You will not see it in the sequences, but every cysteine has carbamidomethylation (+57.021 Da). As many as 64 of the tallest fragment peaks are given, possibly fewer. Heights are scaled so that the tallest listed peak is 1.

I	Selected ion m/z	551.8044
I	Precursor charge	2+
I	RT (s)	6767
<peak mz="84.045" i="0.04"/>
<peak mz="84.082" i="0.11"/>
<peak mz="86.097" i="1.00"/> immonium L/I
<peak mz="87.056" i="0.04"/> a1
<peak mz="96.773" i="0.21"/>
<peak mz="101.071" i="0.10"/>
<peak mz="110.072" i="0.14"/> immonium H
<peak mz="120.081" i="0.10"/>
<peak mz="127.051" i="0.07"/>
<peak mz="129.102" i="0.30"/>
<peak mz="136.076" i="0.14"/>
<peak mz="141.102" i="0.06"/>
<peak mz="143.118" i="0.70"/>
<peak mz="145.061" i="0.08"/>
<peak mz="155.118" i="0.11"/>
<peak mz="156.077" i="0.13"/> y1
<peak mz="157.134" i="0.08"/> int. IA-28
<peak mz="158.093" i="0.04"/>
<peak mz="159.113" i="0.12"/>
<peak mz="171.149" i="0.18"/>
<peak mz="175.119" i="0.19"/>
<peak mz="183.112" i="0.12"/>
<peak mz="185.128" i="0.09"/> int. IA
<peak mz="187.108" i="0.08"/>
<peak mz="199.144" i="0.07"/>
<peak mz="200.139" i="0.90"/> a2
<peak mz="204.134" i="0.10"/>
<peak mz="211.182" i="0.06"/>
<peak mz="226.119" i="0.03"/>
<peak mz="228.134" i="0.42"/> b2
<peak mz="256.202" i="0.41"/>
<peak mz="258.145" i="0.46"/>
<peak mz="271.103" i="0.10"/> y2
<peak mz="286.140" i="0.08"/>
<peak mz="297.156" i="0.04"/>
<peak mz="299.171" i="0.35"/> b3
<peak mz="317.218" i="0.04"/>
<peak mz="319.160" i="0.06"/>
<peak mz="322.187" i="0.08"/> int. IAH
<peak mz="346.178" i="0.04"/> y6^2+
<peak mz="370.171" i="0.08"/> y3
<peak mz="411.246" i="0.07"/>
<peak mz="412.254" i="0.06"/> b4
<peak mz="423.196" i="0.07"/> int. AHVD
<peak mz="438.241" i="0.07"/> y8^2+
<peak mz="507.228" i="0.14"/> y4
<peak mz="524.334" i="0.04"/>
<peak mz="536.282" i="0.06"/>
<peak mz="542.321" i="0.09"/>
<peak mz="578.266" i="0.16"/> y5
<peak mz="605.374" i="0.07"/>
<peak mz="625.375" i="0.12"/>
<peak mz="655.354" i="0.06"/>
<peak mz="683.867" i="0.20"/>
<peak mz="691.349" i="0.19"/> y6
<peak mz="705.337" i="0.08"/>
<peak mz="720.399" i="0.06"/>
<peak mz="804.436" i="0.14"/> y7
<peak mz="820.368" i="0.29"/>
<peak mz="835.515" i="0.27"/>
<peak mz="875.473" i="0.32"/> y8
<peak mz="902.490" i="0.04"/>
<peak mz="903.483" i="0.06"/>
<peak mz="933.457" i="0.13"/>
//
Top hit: NIAIIAHVDH [almost certain, 99%]
Elemental formula: C49H79N15O14
Monoisotopic mass: 1101.5931 Da
Error: +1.0 ppm
Bonds covered: 8 of 9
Specificity: one end was not made by the enzyme
Stretches of unproven order: N1-I2

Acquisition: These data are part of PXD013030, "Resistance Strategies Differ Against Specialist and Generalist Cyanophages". The sample: organism: Synechococcus; treatment: cyanophage infection. The sample was digested using trypsin. The instrument in this experiment was Q Exactive; ions were fragmented by HCD.